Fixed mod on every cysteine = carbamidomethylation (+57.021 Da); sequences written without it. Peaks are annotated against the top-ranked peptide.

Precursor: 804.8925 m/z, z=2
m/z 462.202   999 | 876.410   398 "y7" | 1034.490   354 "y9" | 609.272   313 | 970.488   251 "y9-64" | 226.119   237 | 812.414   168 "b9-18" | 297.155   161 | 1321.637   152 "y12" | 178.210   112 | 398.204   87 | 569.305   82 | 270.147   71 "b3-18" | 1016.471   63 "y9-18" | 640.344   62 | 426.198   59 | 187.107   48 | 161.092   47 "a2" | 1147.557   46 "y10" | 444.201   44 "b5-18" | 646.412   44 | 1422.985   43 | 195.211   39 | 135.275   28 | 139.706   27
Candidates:
#1 TSVSSIGTPM(+15.99)EDQIK [fairly high, 90%]
Modifications: oxidation on M10
Mass error: -0.5 ppm
Intensity explained: 41%
From protein: Zinc finger CCCH domain-containing protein 14 (LOC113495671, A0A7E5VPS4)
Location: 234-248
Species: Trichoplusia ni
Stretches of unproven order: T1-V3, G7-T8, P9-K15

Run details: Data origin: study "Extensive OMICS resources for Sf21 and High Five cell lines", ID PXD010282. Species in the dataset: Spodoptera frugiperda and Trichoplusia ni. Experimental condition: strain: High Five; material: cells; extract: tryptic peptides, high pH reversed-phase prefractionated; method: MaxQuant Andromeda peak list, HCD FTMS. The digesting enzyme was trypsin. Fragments with a clear isotope pattern were recalculated as singly charged ions.